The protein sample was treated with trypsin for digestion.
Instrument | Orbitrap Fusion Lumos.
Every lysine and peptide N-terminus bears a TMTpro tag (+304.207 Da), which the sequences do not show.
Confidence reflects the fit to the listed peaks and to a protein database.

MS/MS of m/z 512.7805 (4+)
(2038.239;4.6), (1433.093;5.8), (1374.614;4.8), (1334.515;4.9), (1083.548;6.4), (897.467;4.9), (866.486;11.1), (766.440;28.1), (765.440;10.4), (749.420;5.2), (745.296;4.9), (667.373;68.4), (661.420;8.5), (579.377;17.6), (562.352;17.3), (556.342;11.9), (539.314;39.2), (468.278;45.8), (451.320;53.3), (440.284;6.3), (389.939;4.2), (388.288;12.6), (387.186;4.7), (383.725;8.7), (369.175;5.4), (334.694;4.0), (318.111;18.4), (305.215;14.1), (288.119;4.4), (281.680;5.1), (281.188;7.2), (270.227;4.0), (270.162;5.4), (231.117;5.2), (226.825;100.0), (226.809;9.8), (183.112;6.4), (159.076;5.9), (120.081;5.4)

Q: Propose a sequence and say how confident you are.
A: YAQVMADVTGEQK
How sure: 99%

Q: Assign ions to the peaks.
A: TG internal = 159.076, VM internal = 231.117, y2-NH3^2 = 281.680, TGE internal = 288.119, tag ion = 305.215, MAD internal = 318.111, ADVT internal = 387.186, a1 = 440.284, y1 = 451.320, b1 = 468.278, b2 = 539.314, y2-NH3 = 562.352, y2 = 579.377, b3 = 667.373, b4-NH3 = 749.420, y4 = 765.440, b4 = 766.440, y5 = 866.486, b7 = 1083.548

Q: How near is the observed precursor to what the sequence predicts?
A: By calculation the m/z is 512.7799, which means an error of +1.2 ppm.